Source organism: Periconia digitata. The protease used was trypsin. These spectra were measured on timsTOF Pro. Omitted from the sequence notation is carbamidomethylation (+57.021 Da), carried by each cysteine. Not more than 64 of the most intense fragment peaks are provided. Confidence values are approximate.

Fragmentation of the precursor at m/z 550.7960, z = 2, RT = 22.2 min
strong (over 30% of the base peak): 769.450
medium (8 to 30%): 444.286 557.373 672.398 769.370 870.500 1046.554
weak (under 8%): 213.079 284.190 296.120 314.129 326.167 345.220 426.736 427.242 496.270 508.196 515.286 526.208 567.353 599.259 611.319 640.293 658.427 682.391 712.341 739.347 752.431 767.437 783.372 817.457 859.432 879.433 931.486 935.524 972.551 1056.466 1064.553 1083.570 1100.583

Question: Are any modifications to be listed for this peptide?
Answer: No, there is none to report.

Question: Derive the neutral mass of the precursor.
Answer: 1099.577 Da, found by subtracting 1.00728 from the m/z and multiplying the difference by 2.

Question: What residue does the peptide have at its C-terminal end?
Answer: R (arginine).

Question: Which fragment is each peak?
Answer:
- 345.220: y3 +AVR
- 444.286: y4 +V
- 557.373: y5 +L
- 672.398: y6 +D
- 769.450: y7 +P
- 870.500: y8 +T
- 752.431: y7-NH3
- 427.242: y8-NH3 2+
- 314.129: b3-H2O
- 526.208: b5-H2O
- 1100.583: precursor
- 326.167: internal PDL
- 496.270: internal PDLVA

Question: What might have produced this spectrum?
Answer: ETTPDLVAVR
Chance of being right: 99%

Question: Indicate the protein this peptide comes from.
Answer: Coatomer subunit epsilon (PDIGIT_LOCUS5408, A0A9W4UAJ2), residues 65 to 74.

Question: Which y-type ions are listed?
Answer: y3, y4, y5, y6, y7 and y8.

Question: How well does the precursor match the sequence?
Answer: m/z (calc) = 550.8009; error = -9.0 ppm.

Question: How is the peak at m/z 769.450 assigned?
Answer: The ion observed at m/z 769.450 is y7. It represents the last 7 residues (PDLVAVR), charge 1+.